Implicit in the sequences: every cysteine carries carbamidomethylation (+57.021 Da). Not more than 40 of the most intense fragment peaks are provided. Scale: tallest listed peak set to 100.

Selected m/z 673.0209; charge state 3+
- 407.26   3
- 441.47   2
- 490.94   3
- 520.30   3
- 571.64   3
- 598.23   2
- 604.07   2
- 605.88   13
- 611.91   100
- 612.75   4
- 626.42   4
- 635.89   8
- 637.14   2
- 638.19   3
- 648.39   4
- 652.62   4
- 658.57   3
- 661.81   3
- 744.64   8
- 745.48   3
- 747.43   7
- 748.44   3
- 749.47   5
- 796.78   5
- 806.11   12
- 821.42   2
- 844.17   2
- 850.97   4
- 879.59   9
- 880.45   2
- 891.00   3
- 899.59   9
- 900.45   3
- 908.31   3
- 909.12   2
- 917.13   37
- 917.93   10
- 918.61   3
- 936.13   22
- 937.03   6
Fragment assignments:
407.26 y3
520.30 y4
648.39 y5
747.43 y6
917.13 y16^2
611.91 y16^3
635.89 b12^2
749.47 b14^2
806.11 b15^2
879.59 b16^2
936.13 b17^2
605.88 y16-H2O^3
748.44 y6 13C
What it could be:
  ALPGKEDVEDSEVQIFIK: confident, 99%
PTMs: none; Chemical formula: C90H145N21O31; Share of listed intensity explained: 69%; Cleavages seen: 7 of 17; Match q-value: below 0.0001; Neutral mass: 2016.041 Da

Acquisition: Material from Magallana gigas was analysed. The sample: material: gill mitochondria; extract: phosphoprotein-enriched mitochondrial proteins. Proteins were digested with trypsin. Fragments were measured at unit resolution, so match them within 0.5 m/z.